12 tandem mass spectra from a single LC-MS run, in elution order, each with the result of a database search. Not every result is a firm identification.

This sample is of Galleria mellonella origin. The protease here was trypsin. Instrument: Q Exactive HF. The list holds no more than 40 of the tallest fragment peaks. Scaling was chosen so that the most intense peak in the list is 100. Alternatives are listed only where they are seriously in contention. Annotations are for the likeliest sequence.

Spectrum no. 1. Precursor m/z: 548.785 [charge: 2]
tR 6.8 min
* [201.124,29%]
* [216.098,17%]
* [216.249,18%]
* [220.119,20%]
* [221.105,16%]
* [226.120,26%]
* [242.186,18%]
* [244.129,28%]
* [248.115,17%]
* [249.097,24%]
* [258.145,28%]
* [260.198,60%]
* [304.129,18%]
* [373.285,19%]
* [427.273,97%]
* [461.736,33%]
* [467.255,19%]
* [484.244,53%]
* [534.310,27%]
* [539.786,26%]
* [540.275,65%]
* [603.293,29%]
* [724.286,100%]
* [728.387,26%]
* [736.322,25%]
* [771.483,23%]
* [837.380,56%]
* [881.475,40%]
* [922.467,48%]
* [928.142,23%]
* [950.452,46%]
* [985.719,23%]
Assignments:
724.29  b6
540.28  precursor-17^2+
260.20  y2
837.38  b7
922.47  a8
950.45  b8
881.48  y7
539.79  precursor-18^2+
373.29  y3
242.19  y2-18
216.10  b2
221.11  b4-17^2+
Top candidate: NTNKEDLLK plus a sodium ion in place of a proton (+21.982 Da), site not determined
Confidence in the match: probable

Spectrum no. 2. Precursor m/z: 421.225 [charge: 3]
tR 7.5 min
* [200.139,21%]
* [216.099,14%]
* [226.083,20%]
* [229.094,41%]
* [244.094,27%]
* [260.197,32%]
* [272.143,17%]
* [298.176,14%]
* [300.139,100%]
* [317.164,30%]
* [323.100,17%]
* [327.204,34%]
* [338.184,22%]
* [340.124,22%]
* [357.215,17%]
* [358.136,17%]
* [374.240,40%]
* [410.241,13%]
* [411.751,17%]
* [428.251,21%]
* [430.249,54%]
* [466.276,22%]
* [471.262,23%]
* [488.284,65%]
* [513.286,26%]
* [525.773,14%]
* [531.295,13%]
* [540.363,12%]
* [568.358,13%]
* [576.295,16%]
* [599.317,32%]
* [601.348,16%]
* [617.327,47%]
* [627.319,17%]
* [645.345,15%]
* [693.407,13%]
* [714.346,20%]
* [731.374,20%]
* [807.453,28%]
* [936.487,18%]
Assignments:
300.14  b2-17
488.28  y4
430.25  b3
617.33  y5
229.09  int. NN
374.24  y3
599.32  y5-18
260.20  y2
317.16  b2
244.09  int. NE
513.29  b4-18
471.26  y4-17
340.12  int. NEN-18
731.37  y6
226.08  int. NE-18
714.35  y6-17
357.22  y3-17
358.14  int. NEN
645.35  b5
216.10  int. TN
531.30  b4
Top candidate: [+57.0215]-MKLTNENNIK
Confidence in the match: uncertain
Competing matches: MK[+57.0215]LTNENNIK (outside chance); M[+57.0215]KLTNENNIK (outside chance)
The site of the modification is ambiguous.

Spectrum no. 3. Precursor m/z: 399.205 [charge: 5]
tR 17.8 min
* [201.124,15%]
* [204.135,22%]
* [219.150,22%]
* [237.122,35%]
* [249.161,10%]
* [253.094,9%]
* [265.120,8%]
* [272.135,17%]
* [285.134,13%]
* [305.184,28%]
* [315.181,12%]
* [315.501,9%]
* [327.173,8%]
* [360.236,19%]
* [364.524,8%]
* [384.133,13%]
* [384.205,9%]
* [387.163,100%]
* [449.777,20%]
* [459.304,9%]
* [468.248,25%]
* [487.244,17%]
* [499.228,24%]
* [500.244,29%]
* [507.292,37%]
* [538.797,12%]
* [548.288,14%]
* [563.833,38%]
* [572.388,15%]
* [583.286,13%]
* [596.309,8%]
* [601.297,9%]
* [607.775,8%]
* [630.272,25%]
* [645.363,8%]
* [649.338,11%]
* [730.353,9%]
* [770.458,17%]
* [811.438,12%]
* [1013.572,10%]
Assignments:
487.24  y12^3+
538.80  y9^2+
811.44  y7
730.35  y12^2+
596.31  y10^2+
Top candidate: GEVFVHMDHKHVEEAVK picked at isotope +1
Confidence in the match: uncertain

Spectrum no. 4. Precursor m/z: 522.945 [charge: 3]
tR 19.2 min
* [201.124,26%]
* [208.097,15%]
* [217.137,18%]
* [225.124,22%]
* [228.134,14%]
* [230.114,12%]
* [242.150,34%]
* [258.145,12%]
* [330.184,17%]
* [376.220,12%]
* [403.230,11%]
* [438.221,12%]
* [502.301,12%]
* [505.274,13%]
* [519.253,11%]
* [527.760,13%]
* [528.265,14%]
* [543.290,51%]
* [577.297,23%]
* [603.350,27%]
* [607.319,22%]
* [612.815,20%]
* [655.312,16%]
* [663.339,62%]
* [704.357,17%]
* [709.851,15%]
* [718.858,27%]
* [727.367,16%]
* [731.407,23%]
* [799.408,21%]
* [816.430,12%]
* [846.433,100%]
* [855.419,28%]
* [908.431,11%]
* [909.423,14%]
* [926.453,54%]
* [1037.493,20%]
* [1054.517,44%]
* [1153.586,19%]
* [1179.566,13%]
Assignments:
663.34  y12^2+
926.45  y8
1054.52  y9
242.15  b2
855.42  y7
718.86  y13-17^2+
201.12  int. TV
577.30  y10^2+
225.12  b2-17
1037.49  y9-17
612.82  y11^2+
1153.59  y10
727.37  y13^2+
528.27  y9^2+ isotope
909.42  y8-17
228.13  int. VQ
527.76  y9^2+
230.11  int. QT
376.22  y3
258.15  y2-17
519.25  y9-17^2+
Top candidate: LQTAVQATVQETQK and a sodium ion in place of a proton (+21.982 Da), position not fixed by the fragments
Confidence in the match: probable

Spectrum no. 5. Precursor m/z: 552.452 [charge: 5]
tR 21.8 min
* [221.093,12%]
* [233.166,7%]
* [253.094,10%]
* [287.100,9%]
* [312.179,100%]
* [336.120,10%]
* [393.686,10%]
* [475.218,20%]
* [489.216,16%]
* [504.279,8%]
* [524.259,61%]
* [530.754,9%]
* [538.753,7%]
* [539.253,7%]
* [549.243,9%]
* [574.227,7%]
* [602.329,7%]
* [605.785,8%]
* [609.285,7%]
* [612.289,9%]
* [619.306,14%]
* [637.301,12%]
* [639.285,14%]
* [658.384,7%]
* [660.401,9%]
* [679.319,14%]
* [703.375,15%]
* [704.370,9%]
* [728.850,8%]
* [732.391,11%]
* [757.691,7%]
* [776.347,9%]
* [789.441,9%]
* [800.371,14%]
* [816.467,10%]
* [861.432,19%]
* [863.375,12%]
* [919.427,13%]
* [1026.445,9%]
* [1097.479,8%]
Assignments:
312.18  y2
524.26  y4
489.22  b8^2+
639.29  y5
679.32  y11^2+
863.38  b7
221.09  b2
336.12  int. YGD
253.09  int. HD
549.24  y9^2+
1026.45  y8
776.35  y6
1097.48  y9
605.79  y10^2+
728.85  y12^2+
Top candidate: GYYGDLH[+57.0215]NMGHVFIAYSHDPDHR
Confidence in the match: outside chance
Competing matches: GYYGD[+57.0215]LHNMGHVFIAYSHDPDHR (outside chance); GYYGDLHNMGH[+57.0215]VFIAYSHDPDHR (outside chance); GYYGDLHNM[+57.0215]GHVFIAYSHDPDHR (outside chance)
The site of the modification is ambiguous.

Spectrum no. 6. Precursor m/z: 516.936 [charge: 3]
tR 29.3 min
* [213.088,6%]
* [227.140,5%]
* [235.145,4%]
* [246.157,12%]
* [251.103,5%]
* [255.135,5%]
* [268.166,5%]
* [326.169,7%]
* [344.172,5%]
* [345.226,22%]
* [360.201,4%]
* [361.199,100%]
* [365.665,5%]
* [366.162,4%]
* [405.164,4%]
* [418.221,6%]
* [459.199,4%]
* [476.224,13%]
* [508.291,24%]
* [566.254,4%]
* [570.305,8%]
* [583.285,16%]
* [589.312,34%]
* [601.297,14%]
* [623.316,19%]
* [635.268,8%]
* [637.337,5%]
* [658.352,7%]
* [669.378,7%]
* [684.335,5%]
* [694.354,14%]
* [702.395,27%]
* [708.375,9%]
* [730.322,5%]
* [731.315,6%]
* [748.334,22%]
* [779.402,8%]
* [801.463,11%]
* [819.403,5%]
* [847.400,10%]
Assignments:
361.20  y2
589.31  y4
702.40  y5
748.33  b6
583.29  b5-18
601.30  b5
476.22  y3
801.46  y6
847.40  b7
344.17  y2-17
730.32  b6-18
268.17  b2-17
684.34  b6-64
819.40  a7
365.67  b6-18^2+
459.20  y3-17
Top candidate: [+57.0215]-VKDNSM[+15.9949]VIIDWR
Confidence in the match: uncertain
Competing matches: VK[+57.0215]DNSM[+15.9949]VIIDWR (outside chance)
The site of the modification is ambiguous.

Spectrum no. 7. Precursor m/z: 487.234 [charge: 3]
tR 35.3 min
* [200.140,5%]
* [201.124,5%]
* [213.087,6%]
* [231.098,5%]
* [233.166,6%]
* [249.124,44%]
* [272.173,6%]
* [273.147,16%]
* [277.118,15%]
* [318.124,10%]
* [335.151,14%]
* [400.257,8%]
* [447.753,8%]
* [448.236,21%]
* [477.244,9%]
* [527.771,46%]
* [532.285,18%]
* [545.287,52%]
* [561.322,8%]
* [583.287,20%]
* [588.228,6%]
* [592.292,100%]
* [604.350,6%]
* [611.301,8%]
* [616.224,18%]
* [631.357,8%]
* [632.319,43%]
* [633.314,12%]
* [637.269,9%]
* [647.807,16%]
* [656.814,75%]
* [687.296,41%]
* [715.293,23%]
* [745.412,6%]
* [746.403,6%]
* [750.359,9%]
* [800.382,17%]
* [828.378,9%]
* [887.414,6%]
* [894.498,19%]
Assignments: nothing assigned
Top candidate: not identified

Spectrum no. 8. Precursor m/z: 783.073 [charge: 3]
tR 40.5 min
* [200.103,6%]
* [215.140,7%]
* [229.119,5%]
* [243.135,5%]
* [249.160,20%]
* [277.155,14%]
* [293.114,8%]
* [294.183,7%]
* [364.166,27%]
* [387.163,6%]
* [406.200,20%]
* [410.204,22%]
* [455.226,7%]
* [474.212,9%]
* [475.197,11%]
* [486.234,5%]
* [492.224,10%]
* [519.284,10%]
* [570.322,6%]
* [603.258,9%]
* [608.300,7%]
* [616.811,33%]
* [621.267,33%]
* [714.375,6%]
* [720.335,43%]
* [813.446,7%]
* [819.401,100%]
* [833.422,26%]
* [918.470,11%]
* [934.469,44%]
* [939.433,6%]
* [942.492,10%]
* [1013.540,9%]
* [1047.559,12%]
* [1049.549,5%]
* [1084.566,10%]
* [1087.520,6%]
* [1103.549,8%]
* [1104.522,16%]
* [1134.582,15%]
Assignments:
934.47  y8
720.34  y6
621.27  y5
364.17  y3
833.42  y7
1134.58  y10
277.16  b5-17^2+
1047.56  y9
475.20  y4-17
1084.57  b11
492.22  y4
942.49  b9
1013.54  b10
603.26  y5-18
474.21  y4-18
813.45  b8
215.14  int. LT
200.10  int. AQ
570.32  b5
714.38  b7
229.12  int. VE
Top candidate: LKN[+0.9840]NVGSVEAAQSLTLVEQC[+57.0215]GK picked at isotope +1
Confidence in the match: probable

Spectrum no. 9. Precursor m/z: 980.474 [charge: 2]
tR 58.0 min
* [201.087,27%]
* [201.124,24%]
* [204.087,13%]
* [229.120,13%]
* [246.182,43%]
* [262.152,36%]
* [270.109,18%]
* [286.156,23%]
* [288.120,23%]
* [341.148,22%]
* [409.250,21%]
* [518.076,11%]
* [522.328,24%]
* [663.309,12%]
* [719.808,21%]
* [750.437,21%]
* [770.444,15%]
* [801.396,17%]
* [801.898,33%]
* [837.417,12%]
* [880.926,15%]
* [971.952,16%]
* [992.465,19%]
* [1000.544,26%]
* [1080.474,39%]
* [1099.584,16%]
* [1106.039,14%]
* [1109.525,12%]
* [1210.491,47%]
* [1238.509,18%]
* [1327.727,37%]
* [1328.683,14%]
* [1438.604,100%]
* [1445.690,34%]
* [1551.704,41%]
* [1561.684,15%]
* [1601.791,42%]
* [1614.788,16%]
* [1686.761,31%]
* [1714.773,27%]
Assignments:
1438.60  b13
1210.49  b11
246.18  y2
1601.79  y13
1551.70  b14
801.90  y13^2+ isotope
1686.76  a15
201.09  b2
1714.77  b15
1000.54  y8
522.33  y4
201.12  int. LD-28
288.12  b3
341.15  b4-18
750.44  y6
409.25  y3
270.11  b3-18
801.40  y13^2+
971.95  precursor-17^2+
229.12  int. LD
Top candidate: AESAPFNNELDLDLYVK, carrying a sodium ion in place of a proton (+21.982 Da) at an undetermined site
Confidence in the match: probable

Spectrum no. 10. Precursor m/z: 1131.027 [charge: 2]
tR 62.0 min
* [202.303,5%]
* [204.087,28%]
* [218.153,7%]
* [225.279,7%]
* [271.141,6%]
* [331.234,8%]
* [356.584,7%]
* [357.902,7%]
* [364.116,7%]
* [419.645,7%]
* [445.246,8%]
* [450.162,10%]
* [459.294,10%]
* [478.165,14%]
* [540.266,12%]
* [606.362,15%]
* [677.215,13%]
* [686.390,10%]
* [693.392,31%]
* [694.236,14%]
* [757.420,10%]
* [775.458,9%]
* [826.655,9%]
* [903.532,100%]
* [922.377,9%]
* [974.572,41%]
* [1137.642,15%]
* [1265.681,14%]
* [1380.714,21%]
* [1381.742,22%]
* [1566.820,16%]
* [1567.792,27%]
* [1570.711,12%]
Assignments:
903.53  y8
974.57  y9
693.39  y6
1380.71  y12
1566.82  y13
1137.64  y10
606.36  y5
478.17  b4
1265.68  y11
694.24  b6
677.22  b6-17
459.29  y4
686.39  int. PISFQL
445.25  int. YAPI
331.23  y3
218.15  y2
364.12  b3
Top candidate: DTM[+15.9949]NSEWDQYAPISFQLAK picked at isotope +1
Confidence in the match: probable

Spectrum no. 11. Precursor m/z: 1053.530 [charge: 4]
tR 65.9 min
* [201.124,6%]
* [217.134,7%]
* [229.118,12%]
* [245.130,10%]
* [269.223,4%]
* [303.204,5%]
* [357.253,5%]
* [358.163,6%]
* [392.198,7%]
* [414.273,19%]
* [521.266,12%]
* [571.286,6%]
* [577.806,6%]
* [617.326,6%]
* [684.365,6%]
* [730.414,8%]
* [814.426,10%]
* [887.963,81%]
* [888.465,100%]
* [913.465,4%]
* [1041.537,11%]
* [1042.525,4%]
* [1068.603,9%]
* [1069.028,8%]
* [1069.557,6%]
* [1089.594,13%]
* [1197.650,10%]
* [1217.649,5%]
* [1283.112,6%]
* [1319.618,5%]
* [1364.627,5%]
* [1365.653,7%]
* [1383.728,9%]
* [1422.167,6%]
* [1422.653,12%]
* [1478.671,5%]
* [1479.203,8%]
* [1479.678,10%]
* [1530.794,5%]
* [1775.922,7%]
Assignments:
1089.59  y10
521.27  b9^2+
229.12  b2
1041.54  b9
814.43  b14-17^2+
730.41  y7
617.33  y6
577.81  b10^2+
201.12  a2
1283.11  y22^2+
1422.17  y24^2+
358.16  b3
303.20  y3
1217.65  y11
913.47  b8
Top candidate: VEEIKN[+0.9840]AQQLVLDYSDNIYYYGEDKQPYVINAEGVK picked at isotope +2
Confidence in the match: favoured
Competing matches: VEEIKNAQ[+0.9840]QLVLDYSDNIYYYGEDKQPYVINAEGVK picked at isotope +2 (outside chance)

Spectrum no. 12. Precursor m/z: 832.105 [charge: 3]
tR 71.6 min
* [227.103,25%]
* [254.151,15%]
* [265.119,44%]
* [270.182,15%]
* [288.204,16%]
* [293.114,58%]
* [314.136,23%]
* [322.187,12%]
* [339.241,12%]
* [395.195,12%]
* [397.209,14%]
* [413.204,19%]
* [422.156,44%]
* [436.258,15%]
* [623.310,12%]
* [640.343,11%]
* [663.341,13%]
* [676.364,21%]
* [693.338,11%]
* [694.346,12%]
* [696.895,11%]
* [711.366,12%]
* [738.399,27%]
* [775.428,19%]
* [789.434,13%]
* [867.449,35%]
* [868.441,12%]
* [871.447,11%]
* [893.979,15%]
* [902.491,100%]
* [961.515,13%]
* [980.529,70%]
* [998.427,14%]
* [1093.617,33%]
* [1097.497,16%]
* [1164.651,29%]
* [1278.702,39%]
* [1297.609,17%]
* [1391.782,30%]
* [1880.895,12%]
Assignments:
902.49  y16^2+
980.53  y8
293.11  b2
422.16  b3
265.12  a2
1278.70  y11
867.45  y7
1093.62  y9
1391.78  y12
1164.65  y10
738.40  y6
227.10  int. PE
314.14  int. PES
413.20  int. VPES
288.20  y2
254.15  int. GVP
270.18  int. LGV
893.98  y16-17^2+
789.43  y14^2+
Top candidate: YEELGVPESVLNAILEAH[+57.0215]NAIR
Confidence in the match: favoured